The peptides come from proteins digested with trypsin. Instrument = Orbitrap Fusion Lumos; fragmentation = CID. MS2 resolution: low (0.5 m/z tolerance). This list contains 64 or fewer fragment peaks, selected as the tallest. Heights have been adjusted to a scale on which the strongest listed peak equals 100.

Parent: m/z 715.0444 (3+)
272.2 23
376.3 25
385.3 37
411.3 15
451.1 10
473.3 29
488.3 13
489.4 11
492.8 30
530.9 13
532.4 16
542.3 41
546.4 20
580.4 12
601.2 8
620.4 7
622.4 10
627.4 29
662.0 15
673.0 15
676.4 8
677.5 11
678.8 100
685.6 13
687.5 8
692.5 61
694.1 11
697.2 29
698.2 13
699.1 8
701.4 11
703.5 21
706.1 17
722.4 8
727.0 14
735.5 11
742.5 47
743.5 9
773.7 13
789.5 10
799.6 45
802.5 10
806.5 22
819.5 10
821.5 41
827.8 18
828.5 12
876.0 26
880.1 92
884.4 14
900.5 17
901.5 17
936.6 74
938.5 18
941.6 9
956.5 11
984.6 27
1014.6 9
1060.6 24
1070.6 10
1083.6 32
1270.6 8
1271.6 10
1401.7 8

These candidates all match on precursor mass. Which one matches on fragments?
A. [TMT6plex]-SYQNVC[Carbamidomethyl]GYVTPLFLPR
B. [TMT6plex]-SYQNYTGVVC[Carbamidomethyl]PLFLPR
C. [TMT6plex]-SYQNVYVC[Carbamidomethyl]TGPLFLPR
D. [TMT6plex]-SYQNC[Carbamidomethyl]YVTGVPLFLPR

The answer is [TMT6plex]-SYQNVYVC[Carbamidomethyl]TGPLFLPR, option C. Ion types: b and y; matched: 8 for A, 6 for B, 16 for C and 6 for D.

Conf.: 99%
Annotation: y2 = 272.2, y3 = 385.3, y8^2 = 451.1, y9^2 = 530.9, y4 = 532.4, a3 or y10^2 = 580.4, b8^2 = 622.4, y5-18 = 627.4, y11^2 = 662.0, b9^2 = 673.0, b10-18^2 = 692.5, b10^2 = 701.4, b4 = 722.4, y6 = 742.5, y6 isotope = 743.5, y7 = 799.6, b12^2 = 806.5, b5 = 821.5, b13^2 = 880.1, y8 = 900.5, b14^2 = 936.6, a6 = 956.5, b6 = 984.6, y9 = 1060.6, b7 = 1083.6, b10 = 1401.7